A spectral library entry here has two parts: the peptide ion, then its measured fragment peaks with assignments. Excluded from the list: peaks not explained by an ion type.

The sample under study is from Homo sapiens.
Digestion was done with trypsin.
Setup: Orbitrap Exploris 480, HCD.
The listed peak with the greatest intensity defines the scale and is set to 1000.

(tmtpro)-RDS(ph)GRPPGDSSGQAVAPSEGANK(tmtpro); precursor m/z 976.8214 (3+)
x:305.215 abundance:56 assignment:intact tag
x:451.319 abundance:89 assignment:y1
x:461.316 abundance:55 assignment:b1
x:503.780 abundance:34 assignment:y7²⁺
x:539.299 abundance:28 assignment:y8²⁺
x:565.363 abundance:108 assignment:y2
x:576.343 abundance:185 assignment:b2
x:612.824 abundance:226 assignment:b9-H3PO4²⁺
x:636.401 abundance:33 assignment:y3
x:645.364 abundance:120 assignment:b3-H3PO4
x:661.812 abundance:64 assignment:b9²⁺
x:693.420 abundance:152 assignment:y4
x:792.393 abundance:45 assignment:b13-H3PO4²⁺
x:822.461 abundance:64 assignment:y5
x:827.913 abundance:68 assignment:b14-H3PO4²⁺
x:858.482 abundance:84 assignment:b5-H3PO4
x:876.894 abundance:30 assignment:b14²⁺
x:877.449 abundance:115 assignment:b15-H3PO4²⁺
x:909.494 abundance:31 assignment:y6
x:912.964 abundance:130 assignment:b16-H3PO4²⁺
x:926.439 abundance:57 assignment:b15²⁺
x:944.162 abundance:1000 assignment:p-H3PO4³⁺
x:956.462 abundance:30 assignment:b5
x:961.957 abundance:39 assignment:b16²⁺
x:986.996 abundance:77 assignment:y18²⁺
x:988.536 abundance:40 assignment:y7-H2O
x:1006.548 abundance:339 assignment:y7
x:1077.589 abundance:146 assignment:y8
x:1093.567 abundance:40 assignment:y20²⁺
x:1128.072 abundance:64 assignment:y21-H3PO4²⁺
x:1185.593 abundance:31 assignment:y22-H3PO4²⁺
x:1224.643 abundance:46 assignment:b9-H3PO4
x:1606.833 abundance:40 assignment:y14
Confidence: almost certain

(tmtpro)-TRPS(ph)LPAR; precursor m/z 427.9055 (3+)
x:112.087 abundance:159 assignment:immonium R-NH3
x:141.102 abundance:53 assignment:int PA-CO
x:158.093 abundance:118 assignment:y1-NH3
x:169.097 abundance:60 assignment:int PA
x:175.119 abundance:624 assignment:y1
x:281.686 abundance:193 assignment:b2²⁺
x:305.215 abundance:117 assignment:intact tag
x:326.182 abundance:245 assignment:y3-NH3
x:330.211 abundance:52 assignment:b3²⁺
x:343.209 abundance:345 assignment:y3
x:364.722 abundance:312 assignment:b4-H3PO4²⁺
x:395.246 abundance:1000 assignment:p-H3PO4³⁺
x:406.263 abundance:98 assignment:b1
x:421.264 abundance:270 assignment:b5-H3PO4²⁺
x:456.292 abundance:174 assignment:y4
x:469.792 abundance:50 assignment:b6-H3PO4²⁺
x:525.314 abundance:209 assignment:y5-H3PO4
x:545.337 abundance:219 assignment:b2-NH3
x:622.367 abundance:641 assignment:y6-H3PO4
Confidence: almost certain